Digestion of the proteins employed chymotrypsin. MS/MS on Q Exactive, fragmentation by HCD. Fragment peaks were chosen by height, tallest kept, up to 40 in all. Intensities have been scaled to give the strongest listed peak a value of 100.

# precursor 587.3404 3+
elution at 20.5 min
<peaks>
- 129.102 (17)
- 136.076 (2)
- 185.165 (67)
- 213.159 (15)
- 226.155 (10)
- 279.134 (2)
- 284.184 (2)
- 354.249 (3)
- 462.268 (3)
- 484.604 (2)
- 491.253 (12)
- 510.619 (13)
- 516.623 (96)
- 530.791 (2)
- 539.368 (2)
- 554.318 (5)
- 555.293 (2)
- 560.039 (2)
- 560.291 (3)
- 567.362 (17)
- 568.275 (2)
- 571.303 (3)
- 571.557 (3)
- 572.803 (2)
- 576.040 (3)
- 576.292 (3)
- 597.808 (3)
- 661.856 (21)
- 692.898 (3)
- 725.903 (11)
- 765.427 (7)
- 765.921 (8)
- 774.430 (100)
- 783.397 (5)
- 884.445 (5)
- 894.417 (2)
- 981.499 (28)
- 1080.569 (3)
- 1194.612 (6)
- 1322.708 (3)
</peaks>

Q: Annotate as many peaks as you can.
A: y4 (568.28), y6 +SK (783.40), y7 +T (884.45), y8 +P (981.50), y8++ (491.25), y9 +V (1080.57), y10 +N (1194.61), y10++ (597.81), y11 +K (1322.71), y11++ (661.86), y12++ +K (725.90), y13++ +P (774.43), y13+++ (516.62), y14+++ +I (554.32), b2 +VI (213.16), y13-H2O++ (765.43), y13-NH3++ (765.92), a2 (185.17), PK internal (226.16), PKK internal (354.25), PKKNV internal (567.36), immonium Y (136.08)

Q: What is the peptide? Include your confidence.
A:
#1 VIPKKNVPTSKRETY (confidence 99%)